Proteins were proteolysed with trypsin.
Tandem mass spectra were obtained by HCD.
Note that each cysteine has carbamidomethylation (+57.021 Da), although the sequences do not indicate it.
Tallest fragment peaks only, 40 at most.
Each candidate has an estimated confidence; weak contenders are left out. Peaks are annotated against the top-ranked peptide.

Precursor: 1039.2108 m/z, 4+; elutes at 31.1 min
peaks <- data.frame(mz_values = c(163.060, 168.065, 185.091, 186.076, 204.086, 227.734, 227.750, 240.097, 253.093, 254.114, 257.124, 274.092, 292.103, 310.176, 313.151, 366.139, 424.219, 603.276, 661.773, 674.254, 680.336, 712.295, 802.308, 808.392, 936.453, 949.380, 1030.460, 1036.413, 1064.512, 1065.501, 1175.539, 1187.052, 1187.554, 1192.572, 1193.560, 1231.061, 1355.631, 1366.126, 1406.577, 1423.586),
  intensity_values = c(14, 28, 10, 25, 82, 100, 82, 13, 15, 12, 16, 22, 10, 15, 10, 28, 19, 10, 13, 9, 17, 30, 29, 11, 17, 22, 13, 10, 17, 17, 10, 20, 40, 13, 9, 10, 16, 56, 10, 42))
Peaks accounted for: 310.176 y2 +YK; 424.219 y3 +N; 680.336 y5 +QQ; 808.392 y6 +Q; 936.453 y7 +Q; 1064.512 y8 +Q; 1192.572 y9 +Q; 1355.631 y10 +Y; 1187.052 y19 2+; 1366.126 y23 2+; 253.093 b2 +HD; 674.254 b6; 802.308 b7 +Q; 949.380 b8 +F; 1036.413 b9 +S; 661.773 b12 2+ +TQG; 1423.586 b13 +T; 712.295 b13 2+; 1175.539 y9-NH3; 185.091 internal PS; 257.124 internal QQ; 313.151 internal PSQ; 603.276 internal PSSSPF; 1187.554 y19 2+ iso1
Possible identities:
1. HDSYGNQFSTQGTPSSSPFPSQQTTMYQQQQQQNYK | 0.90
Modifications: none
Molecular formula: C177H257N51O64S
Theoretical neutral mass: 4152.8144 Da
Intensity explained: 49%
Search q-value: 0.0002